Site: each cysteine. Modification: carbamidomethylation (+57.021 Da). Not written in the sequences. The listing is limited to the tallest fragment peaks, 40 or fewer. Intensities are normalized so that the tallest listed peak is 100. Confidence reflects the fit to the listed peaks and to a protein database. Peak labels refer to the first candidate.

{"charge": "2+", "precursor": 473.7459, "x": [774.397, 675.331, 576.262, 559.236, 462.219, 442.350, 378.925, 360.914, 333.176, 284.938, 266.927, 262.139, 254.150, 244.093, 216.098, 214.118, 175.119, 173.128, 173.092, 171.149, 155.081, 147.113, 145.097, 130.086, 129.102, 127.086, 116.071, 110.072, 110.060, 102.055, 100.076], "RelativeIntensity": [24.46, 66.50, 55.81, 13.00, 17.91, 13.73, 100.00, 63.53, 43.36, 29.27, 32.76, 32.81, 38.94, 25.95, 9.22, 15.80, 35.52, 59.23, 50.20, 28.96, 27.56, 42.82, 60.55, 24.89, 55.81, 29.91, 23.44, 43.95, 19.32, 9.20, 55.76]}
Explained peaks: 147.113 -> y1, 262.139 -> y2, 333.176 -> y3, 462.219 -> y4, 576.262 -> y5, 675.331 -> y6, 774.397 -> y7, 173.092 -> b2, 129.102 -> y1-H2O, 130.086 -> y1-NH3, 559.236 -> y5-NH3, 155.081 -> b2-H2O, 254.150 -> b3-H2O, 145.097 -> a2, 214.118 -> VN internal, 216.098 -> NE-CO internal, 244.093 -> NE internal, 102.055 -> imm(E)
Putative peptide: ATVVNEADK
How sure: very strong, 99%
Modified residues: none
Molecular formula: C39H67N11O16
Mass error: +0.6 ppm
Intensity explained: 53%
Bond coverage: 7 of 8
Neutral mass: 945.477 Da

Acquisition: Species of origin: Rattus norvegicus. Sample details: method: nanoLC-MS/MS, data-dependent acquisition, label-free. Enzyme used for proteolysis: trypsin.